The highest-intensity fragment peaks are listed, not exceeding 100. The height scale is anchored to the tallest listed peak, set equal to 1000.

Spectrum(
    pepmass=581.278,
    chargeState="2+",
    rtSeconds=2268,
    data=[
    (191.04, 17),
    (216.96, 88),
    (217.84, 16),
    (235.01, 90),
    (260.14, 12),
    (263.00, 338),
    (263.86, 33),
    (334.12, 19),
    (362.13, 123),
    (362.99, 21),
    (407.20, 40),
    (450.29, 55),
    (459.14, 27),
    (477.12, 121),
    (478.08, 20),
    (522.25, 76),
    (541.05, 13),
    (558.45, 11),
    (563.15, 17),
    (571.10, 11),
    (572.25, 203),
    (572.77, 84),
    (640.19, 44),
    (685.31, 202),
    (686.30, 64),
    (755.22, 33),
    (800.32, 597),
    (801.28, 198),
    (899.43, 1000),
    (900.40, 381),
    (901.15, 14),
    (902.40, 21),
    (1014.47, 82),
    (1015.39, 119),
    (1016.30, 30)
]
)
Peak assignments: [(260.14, "y(2)"), (407.20, "y(3)"), (522.25, "y(4)"), (685.31, "y(5)"), (800.32, "y(6)"), (899.43, "y(7)"), (450.29, "y(7)++"), (1014.47, "y(8)"), (263.00, "b(2)"), (362.13, "b(3)"), (477.12, "b(4)"), (640.19, "b(5)"), (755.22, "b(6)"), (902.40, "b(7)"), (1015.39, "b(8)"), (459.14, "b(4)-H2O"), (235.01, "a(2)"), (334.12, "a(3)"), (572.25, "prec-H2O++"), (362.99, "b(3) isotope"), (478.08, "b(4) isotope"), (686.30, "y(5) isotope"), (801.28, "y(6) isotope"), (900.40, "y(7) isotope"), (1016.30, "b(8) isotope")]
Call: FDVDYDFLK
Estimated probability: 0.99
Mods: none | Elemental formula: C56H76N10O17 | Cleavages seen: 8 of 8 | Protein match: Inter-alpha-trypsin inhibitor heavy chain H2 (ITIH2, P19823) | Residues: 455-463

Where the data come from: The sample was prepared from Homo sapiens. Sample conditions: material: blood serum; extract: monomeric IgA1 fraction. Proteolysis was carried out with trypsin. Which instrument? LTQ Orbitrap Velos. MS2 resolution: low (0.5 m/z tolerance).